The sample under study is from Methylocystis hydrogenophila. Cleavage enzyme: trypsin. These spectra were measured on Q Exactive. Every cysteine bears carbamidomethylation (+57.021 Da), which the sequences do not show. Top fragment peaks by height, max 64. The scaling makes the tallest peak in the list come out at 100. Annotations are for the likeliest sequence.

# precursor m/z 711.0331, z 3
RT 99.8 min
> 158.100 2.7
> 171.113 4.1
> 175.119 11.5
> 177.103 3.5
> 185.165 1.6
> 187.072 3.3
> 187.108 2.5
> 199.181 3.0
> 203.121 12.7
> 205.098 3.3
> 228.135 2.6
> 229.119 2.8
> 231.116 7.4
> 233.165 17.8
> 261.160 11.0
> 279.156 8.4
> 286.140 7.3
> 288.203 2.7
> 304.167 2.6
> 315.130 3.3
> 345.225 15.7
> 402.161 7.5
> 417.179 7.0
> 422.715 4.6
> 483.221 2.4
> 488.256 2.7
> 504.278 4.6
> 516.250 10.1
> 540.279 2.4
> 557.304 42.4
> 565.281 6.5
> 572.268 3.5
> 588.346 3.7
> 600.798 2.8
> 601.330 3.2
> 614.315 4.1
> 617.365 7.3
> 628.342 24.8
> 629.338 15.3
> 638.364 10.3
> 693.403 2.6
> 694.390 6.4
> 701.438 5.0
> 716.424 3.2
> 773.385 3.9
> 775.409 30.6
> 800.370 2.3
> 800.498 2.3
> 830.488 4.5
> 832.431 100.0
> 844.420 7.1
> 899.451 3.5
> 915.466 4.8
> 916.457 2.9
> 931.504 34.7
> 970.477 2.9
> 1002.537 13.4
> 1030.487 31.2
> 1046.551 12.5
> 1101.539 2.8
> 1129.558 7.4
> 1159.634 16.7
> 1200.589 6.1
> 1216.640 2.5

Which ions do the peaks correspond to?
m/z 175.119: y1
m/z 345.225: y3
m/z 557.304: y5
m/z 279.156: y5^2
m/z 628.342: y6
m/z 775.409: y7
m/z 832.431: y8
m/z 931.504: y9
m/z 1002.537: y10
m/z 1216.640: y12
m/z 231.116: b2
m/z 417.179: b4
m/z 516.250: b5
m/z 629.338: b6
m/z 773.385: b8
m/z 844.420: b9
m/z 915.466: b10
m/z 1030.487: b11
m/z 1129.558: b12
m/z 1200.589: b13
m/z 540.279: y5-17
m/z 203.121: a2
m/z 488.256: a5
m/z 171.113: internal VA
m/z 177.103: internal GF-28
m/z 187.072: internal GE
m/z 205.098: internal GF
m/z 228.135: internal AVG
m/z 229.119: internal EV
m/z 286.140: internal VGE
m/z 304.167: internal VGF
m/z 315.130: internal GAAD

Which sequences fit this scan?
  MVGEVISGAADVAVGFAPDVAR - confident